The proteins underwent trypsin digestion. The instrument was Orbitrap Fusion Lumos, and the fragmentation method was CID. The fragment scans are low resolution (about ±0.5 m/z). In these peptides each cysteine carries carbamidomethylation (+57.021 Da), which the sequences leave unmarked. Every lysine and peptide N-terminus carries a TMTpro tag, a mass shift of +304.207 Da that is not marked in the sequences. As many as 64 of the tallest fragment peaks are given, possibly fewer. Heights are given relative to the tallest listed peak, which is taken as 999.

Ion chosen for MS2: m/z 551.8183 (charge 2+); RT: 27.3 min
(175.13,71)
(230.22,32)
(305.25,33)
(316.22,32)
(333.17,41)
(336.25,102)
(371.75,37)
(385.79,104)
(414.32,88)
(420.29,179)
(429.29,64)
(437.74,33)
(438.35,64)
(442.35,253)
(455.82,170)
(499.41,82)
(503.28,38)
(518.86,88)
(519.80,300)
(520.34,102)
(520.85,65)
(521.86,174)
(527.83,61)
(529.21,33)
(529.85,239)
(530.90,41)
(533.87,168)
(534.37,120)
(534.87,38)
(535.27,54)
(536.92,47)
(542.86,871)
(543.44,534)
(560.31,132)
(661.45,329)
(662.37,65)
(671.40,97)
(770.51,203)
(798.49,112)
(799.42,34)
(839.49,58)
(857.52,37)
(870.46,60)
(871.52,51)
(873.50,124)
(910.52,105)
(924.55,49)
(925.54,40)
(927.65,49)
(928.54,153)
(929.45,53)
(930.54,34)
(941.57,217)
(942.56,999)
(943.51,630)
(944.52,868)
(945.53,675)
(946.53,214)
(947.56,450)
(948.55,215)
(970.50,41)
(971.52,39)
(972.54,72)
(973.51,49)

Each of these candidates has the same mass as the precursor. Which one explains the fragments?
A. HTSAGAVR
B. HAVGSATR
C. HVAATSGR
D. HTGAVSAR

D, that is, HTGAVSAR. The matched b and y ions number 6 for A, 5 for B, 6 for C and 14 for D.

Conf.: 0.99
Interpreted peaks: 175.13: y1; 316.22: y3-17; 333.17: y3; 336.25: b4(2+); 385.79: b5(2+); 414.32: a1; 442.35: b1; 503.28: y5; 542.86: prec-18(2+); 560.31: y6; 661.45: y7; 662.37: y7 13C; 671.40: b4; 770.51: b5; 839.49: b6-18; 857.52: b6; 910.52: b7-18; 928.54: b7; 929.45: b7 13C